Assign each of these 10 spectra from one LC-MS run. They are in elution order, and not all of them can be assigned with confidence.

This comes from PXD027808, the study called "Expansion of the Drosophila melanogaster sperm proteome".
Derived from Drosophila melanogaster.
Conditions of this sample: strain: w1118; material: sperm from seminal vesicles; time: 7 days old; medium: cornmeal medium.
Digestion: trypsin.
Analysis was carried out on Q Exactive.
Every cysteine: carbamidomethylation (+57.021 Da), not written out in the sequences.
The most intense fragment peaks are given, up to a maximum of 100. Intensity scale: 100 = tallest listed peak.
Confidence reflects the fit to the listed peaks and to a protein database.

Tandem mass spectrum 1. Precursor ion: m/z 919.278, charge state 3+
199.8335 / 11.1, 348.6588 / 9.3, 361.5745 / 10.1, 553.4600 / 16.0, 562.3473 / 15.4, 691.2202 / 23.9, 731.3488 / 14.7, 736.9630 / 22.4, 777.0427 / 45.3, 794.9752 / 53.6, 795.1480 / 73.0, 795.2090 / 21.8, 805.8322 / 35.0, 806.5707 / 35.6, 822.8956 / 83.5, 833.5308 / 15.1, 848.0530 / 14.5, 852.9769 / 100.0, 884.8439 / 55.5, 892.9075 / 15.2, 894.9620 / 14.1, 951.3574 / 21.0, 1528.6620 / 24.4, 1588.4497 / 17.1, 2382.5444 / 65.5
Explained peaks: none made
Top candidate: not identified

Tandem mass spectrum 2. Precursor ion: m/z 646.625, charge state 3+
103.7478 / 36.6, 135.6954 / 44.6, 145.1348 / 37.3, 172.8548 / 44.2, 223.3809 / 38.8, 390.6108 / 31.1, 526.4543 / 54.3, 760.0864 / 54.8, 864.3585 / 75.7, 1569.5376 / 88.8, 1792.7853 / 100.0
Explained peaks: none made
Top candidate: no reliable match

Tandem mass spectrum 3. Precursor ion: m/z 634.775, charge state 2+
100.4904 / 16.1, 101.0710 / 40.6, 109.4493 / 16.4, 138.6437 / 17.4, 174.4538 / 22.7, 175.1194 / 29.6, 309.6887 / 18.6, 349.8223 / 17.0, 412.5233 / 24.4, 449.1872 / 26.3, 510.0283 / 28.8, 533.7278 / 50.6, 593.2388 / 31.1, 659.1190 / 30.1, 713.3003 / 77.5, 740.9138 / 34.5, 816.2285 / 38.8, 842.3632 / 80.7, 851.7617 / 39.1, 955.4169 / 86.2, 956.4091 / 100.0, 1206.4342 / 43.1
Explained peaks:
m/z 175.1194: y1
m/z 449.1872: y3
m/z 713.3003: y5
m/z 955.4169: y7
m/z 533.7278: y8-17^2+
m/z 101.0710: imm(Q)
Top candidate: NAQNQTYNCR
Est. probability: 0.75

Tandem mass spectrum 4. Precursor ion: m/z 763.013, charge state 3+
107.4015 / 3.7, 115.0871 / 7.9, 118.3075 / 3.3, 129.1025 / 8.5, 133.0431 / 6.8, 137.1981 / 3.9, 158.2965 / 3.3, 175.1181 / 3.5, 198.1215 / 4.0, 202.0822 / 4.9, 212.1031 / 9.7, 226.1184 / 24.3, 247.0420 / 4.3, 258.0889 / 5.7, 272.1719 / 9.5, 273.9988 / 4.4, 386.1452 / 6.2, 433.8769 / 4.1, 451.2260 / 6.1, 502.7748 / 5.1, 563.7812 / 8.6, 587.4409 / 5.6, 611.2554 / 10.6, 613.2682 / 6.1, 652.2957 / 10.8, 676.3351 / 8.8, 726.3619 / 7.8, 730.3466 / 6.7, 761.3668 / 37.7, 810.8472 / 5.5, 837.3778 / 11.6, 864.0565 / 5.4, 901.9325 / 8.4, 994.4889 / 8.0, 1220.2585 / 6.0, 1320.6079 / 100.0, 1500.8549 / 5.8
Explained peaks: none made
Top candidate: unidentified

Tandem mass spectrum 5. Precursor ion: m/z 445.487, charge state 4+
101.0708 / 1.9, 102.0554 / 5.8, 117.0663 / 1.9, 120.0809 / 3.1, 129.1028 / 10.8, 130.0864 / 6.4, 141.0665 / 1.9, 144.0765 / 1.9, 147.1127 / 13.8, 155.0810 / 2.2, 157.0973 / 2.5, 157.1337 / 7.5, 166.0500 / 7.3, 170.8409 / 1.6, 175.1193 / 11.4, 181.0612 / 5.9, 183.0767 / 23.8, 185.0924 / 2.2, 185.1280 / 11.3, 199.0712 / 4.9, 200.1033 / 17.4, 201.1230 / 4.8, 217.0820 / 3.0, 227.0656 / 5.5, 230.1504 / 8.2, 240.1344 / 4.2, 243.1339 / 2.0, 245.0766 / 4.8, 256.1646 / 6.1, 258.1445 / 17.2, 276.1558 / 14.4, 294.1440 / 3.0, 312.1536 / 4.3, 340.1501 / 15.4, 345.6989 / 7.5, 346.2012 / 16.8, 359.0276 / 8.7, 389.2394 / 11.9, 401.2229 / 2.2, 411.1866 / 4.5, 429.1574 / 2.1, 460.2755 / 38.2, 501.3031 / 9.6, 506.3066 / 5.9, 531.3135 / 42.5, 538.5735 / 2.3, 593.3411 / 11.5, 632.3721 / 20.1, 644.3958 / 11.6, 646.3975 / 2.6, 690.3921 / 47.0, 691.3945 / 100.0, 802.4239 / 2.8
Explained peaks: none made
Top candidate: no reliable match

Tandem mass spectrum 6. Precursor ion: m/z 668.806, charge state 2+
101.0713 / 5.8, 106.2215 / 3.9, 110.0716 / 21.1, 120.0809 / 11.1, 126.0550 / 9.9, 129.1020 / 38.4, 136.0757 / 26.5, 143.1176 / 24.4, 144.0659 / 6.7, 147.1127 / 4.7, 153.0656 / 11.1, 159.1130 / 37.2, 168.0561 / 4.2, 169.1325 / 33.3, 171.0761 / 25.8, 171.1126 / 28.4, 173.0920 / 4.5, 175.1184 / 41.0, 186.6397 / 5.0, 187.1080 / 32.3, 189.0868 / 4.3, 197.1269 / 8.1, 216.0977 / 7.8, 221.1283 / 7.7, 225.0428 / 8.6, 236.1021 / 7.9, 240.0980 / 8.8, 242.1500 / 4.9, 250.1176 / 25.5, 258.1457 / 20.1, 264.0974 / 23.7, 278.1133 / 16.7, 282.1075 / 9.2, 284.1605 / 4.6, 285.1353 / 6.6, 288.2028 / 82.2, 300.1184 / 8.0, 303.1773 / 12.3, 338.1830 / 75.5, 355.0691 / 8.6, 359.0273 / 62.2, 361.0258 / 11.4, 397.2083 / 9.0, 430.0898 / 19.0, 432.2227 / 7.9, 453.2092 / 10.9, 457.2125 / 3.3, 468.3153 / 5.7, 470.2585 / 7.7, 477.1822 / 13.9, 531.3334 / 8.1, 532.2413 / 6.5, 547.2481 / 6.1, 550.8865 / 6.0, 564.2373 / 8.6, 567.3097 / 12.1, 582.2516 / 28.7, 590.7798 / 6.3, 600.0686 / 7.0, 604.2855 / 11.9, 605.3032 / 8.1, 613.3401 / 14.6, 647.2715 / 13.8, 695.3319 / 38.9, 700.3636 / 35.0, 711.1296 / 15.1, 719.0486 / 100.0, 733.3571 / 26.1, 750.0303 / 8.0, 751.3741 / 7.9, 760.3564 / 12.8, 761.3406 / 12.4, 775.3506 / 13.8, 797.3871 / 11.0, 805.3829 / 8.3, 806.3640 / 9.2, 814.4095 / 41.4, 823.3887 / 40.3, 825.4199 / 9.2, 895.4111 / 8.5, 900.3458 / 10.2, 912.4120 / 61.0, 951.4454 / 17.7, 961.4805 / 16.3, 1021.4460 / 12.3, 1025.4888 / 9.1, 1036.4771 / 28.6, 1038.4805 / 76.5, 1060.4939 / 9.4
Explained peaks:
m/z 175.1184: y1
m/z 303.1773: y2
m/z 432.2227: y3
m/z 547.2481: y4
m/z 775.3506: y6
m/z 912.4120: y7
m/z 278.1133: b2
m/z 250.1176: a2
m/z 101.0713: imm(Q)
m/z 110.0716: imm(H)
m/z 120.0809: imm(F)
m/z 136.0757: imm(Y)
Top candidate: NYFHDIDEQR
Est. probability: 0.80

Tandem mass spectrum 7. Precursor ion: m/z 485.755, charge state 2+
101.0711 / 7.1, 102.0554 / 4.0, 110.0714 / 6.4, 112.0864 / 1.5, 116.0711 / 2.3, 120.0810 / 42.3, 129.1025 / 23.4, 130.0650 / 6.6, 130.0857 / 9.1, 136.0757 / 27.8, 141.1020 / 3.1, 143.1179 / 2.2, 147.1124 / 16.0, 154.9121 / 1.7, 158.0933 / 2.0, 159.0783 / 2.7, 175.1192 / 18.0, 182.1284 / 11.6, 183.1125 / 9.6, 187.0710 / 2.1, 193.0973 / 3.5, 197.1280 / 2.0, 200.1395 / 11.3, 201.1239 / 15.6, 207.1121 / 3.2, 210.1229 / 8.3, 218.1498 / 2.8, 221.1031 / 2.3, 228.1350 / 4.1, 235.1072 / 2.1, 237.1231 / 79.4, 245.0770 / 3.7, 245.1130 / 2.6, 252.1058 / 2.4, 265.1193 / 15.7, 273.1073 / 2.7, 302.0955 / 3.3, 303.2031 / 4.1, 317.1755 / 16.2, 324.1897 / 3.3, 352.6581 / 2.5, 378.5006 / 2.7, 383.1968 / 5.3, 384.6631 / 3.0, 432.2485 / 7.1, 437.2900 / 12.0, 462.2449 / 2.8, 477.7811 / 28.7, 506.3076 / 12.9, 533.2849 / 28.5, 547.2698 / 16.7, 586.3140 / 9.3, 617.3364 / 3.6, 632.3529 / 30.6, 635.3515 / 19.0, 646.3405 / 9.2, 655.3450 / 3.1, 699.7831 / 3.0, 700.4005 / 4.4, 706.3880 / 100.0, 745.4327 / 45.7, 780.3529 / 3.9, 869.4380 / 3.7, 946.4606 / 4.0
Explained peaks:
m/z 175.1192: y1
m/z 506.3076: y4
m/z 635.3515: y5
m/z 706.3880: y6
m/z 265.1193: b2
m/z 158.0933: y1-17
m/z 617.3364: y5-18
m/z 237.1231: a2
m/z 207.1121: int. YA-28
m/z 235.1072: int. YA
m/z 102.0554: imm(E)
m/z 112.0864: imm(R-17)
m/z 120.0810: imm(F)
m/z 136.0757: imm(Y)
Top candidate: TYAEFAIR
Est. probability: 0.90
Share of listed intensity explained: 44%
Bond coverage: 4 of 7
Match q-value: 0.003

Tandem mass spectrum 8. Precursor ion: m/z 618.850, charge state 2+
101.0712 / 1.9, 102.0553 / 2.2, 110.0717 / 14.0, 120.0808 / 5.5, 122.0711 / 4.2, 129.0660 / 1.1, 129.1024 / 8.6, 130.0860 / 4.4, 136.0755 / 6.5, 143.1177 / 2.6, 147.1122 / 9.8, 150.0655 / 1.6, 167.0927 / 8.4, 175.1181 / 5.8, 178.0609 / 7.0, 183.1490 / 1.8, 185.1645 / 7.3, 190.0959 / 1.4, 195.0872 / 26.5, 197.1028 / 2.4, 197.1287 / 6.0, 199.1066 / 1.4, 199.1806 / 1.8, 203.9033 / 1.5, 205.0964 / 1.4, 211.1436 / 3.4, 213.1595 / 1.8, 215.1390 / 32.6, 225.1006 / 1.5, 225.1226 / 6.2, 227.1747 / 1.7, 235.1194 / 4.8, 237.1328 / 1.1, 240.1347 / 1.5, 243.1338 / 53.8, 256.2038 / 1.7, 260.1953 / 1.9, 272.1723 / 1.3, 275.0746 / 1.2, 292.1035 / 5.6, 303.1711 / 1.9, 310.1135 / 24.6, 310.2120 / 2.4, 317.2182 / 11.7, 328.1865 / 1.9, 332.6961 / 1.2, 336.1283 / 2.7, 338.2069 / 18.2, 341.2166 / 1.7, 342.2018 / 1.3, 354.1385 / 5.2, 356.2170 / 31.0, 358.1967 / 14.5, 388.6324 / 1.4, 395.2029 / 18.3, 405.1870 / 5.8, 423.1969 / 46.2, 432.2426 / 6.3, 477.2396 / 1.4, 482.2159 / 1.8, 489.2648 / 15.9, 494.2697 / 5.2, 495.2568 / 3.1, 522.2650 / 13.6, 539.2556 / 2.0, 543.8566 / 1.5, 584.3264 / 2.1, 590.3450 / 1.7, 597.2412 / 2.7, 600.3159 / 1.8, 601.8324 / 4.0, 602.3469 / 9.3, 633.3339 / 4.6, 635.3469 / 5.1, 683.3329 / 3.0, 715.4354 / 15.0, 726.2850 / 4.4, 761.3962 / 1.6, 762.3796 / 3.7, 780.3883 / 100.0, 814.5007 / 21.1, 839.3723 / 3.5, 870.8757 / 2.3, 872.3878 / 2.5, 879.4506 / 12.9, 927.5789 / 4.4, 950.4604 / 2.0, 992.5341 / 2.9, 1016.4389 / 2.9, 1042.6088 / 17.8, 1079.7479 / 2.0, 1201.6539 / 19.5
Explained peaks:
m/z 147.1122: y1
m/z 260.1953: y2
m/z 489.2648: y4
m/z 602.3469: y5
m/z 213.1595: b2
m/z 341.2166: b3
m/z 635.3469: b5
m/z 129.1024: y1-18
m/z 130.0860: y1-17
m/z 358.1967: y3-17
m/z 879.4506: y7-17
m/z 185.1645: a2
m/z 101.0712: imm(Q)
m/z 120.0808: imm(F)
Top candidate: LVQFFINDLK
Est. probability: 0.65

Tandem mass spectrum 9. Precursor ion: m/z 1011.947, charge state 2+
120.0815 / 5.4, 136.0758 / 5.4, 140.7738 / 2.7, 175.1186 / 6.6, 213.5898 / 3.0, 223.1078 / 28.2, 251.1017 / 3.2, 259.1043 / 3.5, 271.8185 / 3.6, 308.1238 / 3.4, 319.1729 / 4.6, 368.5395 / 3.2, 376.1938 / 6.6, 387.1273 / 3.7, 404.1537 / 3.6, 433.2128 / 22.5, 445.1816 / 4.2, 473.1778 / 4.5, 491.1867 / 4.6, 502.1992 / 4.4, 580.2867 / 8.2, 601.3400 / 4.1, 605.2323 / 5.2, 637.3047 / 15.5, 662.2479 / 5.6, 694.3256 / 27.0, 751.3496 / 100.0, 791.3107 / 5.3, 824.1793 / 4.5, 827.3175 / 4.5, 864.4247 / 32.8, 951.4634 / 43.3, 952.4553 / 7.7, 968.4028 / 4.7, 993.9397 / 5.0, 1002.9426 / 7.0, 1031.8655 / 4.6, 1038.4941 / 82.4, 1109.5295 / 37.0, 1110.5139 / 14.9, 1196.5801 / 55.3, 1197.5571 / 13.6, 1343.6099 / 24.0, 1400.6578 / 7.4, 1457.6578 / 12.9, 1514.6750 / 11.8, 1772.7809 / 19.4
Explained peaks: none made
Top candidate: no peptide assigned

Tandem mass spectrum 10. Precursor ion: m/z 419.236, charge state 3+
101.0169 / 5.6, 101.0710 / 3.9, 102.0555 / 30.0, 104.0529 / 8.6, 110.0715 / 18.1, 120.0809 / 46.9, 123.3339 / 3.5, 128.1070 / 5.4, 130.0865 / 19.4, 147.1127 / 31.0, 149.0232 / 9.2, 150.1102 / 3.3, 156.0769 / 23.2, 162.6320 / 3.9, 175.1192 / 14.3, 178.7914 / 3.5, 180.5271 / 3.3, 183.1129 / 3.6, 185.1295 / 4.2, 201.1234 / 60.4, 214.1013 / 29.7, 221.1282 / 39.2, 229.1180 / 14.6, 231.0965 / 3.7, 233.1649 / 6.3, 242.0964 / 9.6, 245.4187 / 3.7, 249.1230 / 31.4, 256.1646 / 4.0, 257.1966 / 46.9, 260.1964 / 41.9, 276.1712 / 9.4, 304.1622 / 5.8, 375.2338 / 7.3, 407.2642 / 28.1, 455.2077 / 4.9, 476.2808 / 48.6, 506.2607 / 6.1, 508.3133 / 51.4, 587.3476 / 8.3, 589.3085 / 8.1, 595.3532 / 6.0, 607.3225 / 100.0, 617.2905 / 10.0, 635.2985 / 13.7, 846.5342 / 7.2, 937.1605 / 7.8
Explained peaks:
m/z 147.1127: y1
m/z 260.1964: y2
m/z 407.2642: y3
m/z 508.3133: y4
m/z 276.1712: b2
m/z 506.2607: b4
m/z 635.2985: b5
m/z 130.0865: y1-17
m/z 617.2905: b5-18
m/z 102.0555: imm(E)
m/z 120.0809: imm(F)
Top candidate: KFTEEITFLK
Est. probability: 0.99
Share of listed intensity explained: 34%
Bond coverage: 7 of 9
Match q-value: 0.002
Source protein: Putative inner dynein arm light chain, axonemal (Dnali1, Q9VGG6)